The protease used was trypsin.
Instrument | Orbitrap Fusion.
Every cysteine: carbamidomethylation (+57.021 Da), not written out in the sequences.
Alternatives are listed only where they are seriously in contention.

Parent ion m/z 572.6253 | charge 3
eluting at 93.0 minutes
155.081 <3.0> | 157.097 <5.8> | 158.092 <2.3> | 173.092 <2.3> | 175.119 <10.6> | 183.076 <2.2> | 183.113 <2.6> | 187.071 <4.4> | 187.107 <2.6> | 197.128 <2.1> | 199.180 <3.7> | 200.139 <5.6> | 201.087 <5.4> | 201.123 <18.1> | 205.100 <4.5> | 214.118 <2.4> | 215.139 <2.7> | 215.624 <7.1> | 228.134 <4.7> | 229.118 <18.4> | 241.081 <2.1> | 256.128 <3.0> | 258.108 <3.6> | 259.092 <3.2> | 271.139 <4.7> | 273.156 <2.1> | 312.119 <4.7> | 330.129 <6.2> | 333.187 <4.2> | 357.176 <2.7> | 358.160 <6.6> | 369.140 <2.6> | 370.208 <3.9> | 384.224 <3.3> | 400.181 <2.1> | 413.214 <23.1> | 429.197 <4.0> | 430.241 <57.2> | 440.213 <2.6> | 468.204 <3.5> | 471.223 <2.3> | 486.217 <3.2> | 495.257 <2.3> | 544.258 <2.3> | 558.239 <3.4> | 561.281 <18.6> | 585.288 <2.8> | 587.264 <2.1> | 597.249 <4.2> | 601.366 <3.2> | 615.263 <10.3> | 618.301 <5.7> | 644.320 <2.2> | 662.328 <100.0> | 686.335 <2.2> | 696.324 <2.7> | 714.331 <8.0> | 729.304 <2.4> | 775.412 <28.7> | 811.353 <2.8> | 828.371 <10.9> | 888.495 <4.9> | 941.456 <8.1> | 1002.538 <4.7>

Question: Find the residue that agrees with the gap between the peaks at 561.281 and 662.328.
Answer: The residue matching the gap of 101.047 is threonine (T), residue mass 101.048.

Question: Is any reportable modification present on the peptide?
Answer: No, there is none to report.

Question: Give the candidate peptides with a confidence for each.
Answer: {"VEEAEGVNLITMPGTR": "99%"}

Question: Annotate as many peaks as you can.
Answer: y1 +R (175.119), y3 +GT (333.187), y4 +P (430.241), y4++ (215.624), y5 +M (561.281), y6 +T (662.328), y7 +I (775.412), y8 +L (888.495), y9 +N (1002.538), b2 +VE (229.118), b3 +E (358.160), b4 +A (429.197), b5 +E (558.239), b6 +G (615.263), b7 +V (714.331), b8 +N (828.371), b9 +L (941.456), y1-NH3 (158.092), y4-NH3 (413.214), y5-NH3 (544.258), y6-H2O (644.320), b6-H2O (597.249), b7-H2O (696.324), b8-NH3 (811.353), a2 (201.123), a6 (587.264), a7 (686.335), PG internal (155.081), GV internal (157.097), EA-CO internal (173.092), EA-H2O internal (183.076), EG internal (187.071), IT-H2O internal (197.128), NL-CO internal (200.139), EA internal (201.087), VN internal (214.118), IT internal (215.139), NL internal (228.134), EE-H2O internal (241.081), PGT internal (256.128), AEG internal (258.108), EE internal (259.092), GVN internal (271.139), EEA-H2O internal (312.119), EEA internal (330.129), AEGV internal (357.176), GVNL internal (384.224), EGVN internal (400.181)

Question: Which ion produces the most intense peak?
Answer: Peak m/z 662.328 -> y6: the last 6 residues (TMPGTR), charge 1+.

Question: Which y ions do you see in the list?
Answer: y1, y3, y4, y5, y6, y7, y8 and y9.

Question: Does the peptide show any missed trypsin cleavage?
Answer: The peptide contains none.